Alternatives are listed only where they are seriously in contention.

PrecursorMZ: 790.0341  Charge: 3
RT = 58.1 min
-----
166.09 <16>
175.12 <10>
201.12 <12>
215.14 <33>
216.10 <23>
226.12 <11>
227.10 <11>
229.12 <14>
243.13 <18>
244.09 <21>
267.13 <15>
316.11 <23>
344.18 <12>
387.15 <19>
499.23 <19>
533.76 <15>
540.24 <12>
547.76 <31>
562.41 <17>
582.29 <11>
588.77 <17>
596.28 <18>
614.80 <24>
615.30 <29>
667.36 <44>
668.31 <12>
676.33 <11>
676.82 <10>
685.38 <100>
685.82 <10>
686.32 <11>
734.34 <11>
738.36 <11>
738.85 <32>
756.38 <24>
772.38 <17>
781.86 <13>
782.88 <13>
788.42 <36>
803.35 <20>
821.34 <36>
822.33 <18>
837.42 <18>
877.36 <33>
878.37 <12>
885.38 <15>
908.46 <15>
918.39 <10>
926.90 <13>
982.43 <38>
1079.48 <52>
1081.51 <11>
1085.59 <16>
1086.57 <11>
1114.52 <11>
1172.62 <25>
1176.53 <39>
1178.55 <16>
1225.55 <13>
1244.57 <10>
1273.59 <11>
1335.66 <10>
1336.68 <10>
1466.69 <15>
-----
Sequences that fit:
#1 YGPQYGHPPPPPPPPEYGPHAD with an M+1 precursor (good, 90%)
Mods: none
Chemical formula: C112H147N27O31
Calculated mass: 2366.0756 Da
Explained intensity: 25%
Cleavages seen: 7 of 21
Source protein: Heterogeneous nuclear ribonucleoprotein L (HNRNPL, P14866)
Protein positions: 359-380
Neutral mass: 2367.080 Da (M+1 peak)
What each peak is: 499.23 [b9++], 540.24 [y10++], 547.76 [b10++], 588.77 [y11++], 596.28 [b11++], 676.82 [y13-H2O++], 685.82 [y13++], 686.32 [y13++ isotope], 782.88 [y15++], 803.35 [b7], 885.38 [y8], 982.43 [y9], 1079.48 [y10], 1176.53 [y11], 1273.59 [y12]

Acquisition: This one is from Homo sapiens. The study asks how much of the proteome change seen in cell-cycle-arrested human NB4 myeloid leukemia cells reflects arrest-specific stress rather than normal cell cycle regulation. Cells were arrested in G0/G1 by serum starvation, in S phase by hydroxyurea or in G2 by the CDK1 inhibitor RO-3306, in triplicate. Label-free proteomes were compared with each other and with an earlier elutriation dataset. Recorded for this sample: strain: NB4; material: cells; medium: RPMI-1640; method: label-free nanoLC-MS/MS, Q Exactive, Top10 HCD. Peptide fragmentation: HCD.